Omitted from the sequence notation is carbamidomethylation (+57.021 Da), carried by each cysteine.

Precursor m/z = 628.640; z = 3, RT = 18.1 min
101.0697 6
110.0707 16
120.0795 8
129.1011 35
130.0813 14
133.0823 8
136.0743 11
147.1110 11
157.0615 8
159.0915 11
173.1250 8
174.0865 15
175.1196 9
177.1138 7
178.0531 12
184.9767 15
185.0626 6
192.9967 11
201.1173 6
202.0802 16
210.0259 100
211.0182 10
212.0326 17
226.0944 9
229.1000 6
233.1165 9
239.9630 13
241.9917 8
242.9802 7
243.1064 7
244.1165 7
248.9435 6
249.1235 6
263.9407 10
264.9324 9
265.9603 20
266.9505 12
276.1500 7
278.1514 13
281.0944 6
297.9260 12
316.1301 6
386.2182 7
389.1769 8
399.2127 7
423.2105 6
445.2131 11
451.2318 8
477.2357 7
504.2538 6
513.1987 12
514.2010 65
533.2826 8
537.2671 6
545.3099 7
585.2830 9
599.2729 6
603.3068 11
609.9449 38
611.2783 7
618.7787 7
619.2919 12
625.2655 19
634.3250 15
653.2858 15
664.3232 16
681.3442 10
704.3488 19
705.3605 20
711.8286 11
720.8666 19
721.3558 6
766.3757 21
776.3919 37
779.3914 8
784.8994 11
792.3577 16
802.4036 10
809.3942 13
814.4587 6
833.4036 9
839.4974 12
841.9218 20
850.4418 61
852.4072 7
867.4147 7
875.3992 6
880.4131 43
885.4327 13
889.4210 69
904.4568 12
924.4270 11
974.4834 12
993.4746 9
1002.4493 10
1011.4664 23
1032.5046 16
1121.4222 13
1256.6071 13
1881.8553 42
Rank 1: NSNQLASHGAQAALDQMK, probability 99%
Calculated monoisotopic mass: 1882.8956 Da
Explained intensity: 23%
Cleavages seen: 14 of 17
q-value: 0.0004
Measured neutral mass: 1882.898 Da
Peak identities:
y7	776.39
y1-18	129.10
y6	705.36
y16^2	841.92
y14^2	720.87
immonium H	110.07
b2	202.08
y13^2	664.32
y10	1032.50
y5	634.33
a2	174.09
y17^2	885.43
y12	1256.61
y2	278.15
y8	904.46
y1	147.11
y15^2	784.90
y16-17^2	833.40
y11^2	585.28
b6-17	611.28
b8	852.41
immonium Q	101.07
b3	316.13

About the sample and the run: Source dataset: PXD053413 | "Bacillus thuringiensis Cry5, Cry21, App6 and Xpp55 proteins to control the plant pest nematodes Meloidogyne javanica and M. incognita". Sample origin: Bacillus thuringiensis. Cleaved with trypsin. The mass spectrometer was TripleTOF 6600.